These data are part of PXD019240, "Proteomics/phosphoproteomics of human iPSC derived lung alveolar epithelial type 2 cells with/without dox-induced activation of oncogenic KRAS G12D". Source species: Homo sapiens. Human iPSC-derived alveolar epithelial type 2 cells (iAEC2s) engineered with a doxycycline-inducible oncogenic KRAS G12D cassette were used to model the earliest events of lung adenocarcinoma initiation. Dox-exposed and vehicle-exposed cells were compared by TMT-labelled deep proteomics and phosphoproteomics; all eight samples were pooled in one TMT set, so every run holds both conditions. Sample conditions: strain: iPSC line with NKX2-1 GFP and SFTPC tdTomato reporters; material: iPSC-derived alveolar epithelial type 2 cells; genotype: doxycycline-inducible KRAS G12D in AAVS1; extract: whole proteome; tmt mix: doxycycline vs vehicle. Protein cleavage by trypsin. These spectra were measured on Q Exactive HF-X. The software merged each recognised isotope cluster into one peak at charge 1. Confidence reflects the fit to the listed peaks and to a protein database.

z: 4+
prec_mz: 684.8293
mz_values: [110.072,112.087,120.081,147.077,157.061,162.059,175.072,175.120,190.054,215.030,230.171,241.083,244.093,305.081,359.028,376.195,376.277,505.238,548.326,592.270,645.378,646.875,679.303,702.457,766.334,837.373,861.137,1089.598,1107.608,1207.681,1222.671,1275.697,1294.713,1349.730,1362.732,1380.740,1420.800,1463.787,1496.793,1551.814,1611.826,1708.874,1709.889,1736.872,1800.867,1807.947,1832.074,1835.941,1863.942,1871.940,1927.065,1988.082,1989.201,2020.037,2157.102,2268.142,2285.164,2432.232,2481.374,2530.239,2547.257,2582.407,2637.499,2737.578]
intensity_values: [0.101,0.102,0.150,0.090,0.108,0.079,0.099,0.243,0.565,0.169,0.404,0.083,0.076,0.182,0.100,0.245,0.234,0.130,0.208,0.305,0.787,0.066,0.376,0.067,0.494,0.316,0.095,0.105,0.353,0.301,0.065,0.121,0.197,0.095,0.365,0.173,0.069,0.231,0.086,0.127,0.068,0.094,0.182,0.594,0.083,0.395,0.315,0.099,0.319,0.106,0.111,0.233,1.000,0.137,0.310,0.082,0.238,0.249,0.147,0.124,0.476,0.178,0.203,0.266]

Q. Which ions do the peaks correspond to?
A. 175.120: y1; 376.195: y3; 505.238: y4; 592.270: y5; 679.303: y6; 766.334: y7; 837.373: y8; 1863.942: y18; 2020.037: y19; 2157.102: y20; 2285.164: y21; 2432.232: y22; 2547.257: y23; 190.054: b1; 305.081: b2; 1800.867: b15; 2268.142: y21-NH3; 2530.239: y23-NH3; 241.083: b2-CH4SO; 1736.872: b15-CH4SO; 1835.941: b16-CH4SO; 162.059: a1; 110.072: imm H; 112.087: imm R-NH3; 120.081: imm F; 230.171: whole tag

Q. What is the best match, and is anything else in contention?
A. [Acetyl]-M[Oxidation]DFQHRPGGK[TMT6plex]TGSGGVASSSESNR [secure, 99%]

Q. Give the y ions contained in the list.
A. y1, y3, y4, y5, y6, y7, y8, y18, y19, y20, y21, y22 and y23.